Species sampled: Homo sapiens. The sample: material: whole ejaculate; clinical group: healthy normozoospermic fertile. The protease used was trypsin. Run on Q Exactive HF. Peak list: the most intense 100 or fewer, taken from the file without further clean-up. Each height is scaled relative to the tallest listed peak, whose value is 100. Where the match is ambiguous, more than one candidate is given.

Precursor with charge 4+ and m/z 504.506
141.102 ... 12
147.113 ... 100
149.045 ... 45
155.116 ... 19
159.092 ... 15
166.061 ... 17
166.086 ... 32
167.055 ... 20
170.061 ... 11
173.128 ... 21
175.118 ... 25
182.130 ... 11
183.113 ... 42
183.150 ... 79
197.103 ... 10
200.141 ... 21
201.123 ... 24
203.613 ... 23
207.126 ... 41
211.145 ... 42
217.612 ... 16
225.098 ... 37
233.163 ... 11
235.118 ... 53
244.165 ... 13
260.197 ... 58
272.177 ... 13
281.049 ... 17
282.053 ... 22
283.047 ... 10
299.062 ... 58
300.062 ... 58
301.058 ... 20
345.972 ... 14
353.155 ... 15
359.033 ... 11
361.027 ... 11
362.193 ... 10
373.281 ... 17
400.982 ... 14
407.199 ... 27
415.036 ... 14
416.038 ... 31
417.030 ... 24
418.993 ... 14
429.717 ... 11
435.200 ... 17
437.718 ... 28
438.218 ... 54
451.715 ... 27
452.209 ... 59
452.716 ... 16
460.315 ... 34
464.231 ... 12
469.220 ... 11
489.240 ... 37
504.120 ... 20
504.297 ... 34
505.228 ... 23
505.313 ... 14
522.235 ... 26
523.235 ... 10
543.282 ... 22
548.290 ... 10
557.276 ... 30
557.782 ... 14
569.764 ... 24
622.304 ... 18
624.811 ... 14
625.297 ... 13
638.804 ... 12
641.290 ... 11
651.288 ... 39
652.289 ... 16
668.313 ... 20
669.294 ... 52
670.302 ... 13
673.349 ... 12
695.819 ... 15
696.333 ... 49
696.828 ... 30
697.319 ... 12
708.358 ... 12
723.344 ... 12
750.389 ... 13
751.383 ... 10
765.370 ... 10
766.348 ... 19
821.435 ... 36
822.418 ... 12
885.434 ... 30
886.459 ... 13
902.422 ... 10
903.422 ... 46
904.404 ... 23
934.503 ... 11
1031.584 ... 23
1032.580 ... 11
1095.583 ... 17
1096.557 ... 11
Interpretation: QVSHSFPHPLYDM(ox)SLLK
Est. probability: 90%
Theoretical neutral mass: 2013.9982 Da | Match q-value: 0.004 | Protein: Prostate-specific antigen (KLK3, P07288) | Protein positions: 91-107 | Species: Homo sapiens | Measured neutral mass: 2013.995 Da | Specificity: one end was not made by the enzyme | Stretches of unproven order: Q1-H8, P9-L10, Y11-M13
Fragment matches: [(147.113, "y(1)"), (452.209, "b(8)-17^2+"), (260.197, "y(2)"), (669.294, "b(6)-17"), (696.333, "b(12)-17^2+"), (903.422, "b(8)-17"), (821.435, "y(7)-64"), (460.315, "y(4)"), (885.434, "y(7)"), (557.276, "b(10)-17^2+"), (451.715, "b(8)-18^2+"), (522.235, "b(5)-17"), (1031.584, "y(9)-64"), (200.141, "a(2)"), (668.313, "b(6)-18"), (766.348, "b(7)-17"), (373.281, "y(3)"), (1095.583, "y(9)"), (435.200, "b(4)-17"), (217.612, "b(4)-18^2+"), (452.716, "b(8)-17^2+ isotope"), (695.819, "b(12)-18^2+"), (557.782, "b(10)-17^2+ isotope"), (670.302, "b(6)-17 isotope"), (638.804, "b(11)-17^2+"), (723.344, "internal PHPLYD"), (1032.580, "y(9)-64 isotope"), (469.220, "internal HSFP"), (902.422, "b(8)-18"), (765.370, "b(7)-18"), (523.235, "b(5)-17 isotope"), (548.290, "y(9)^2+")]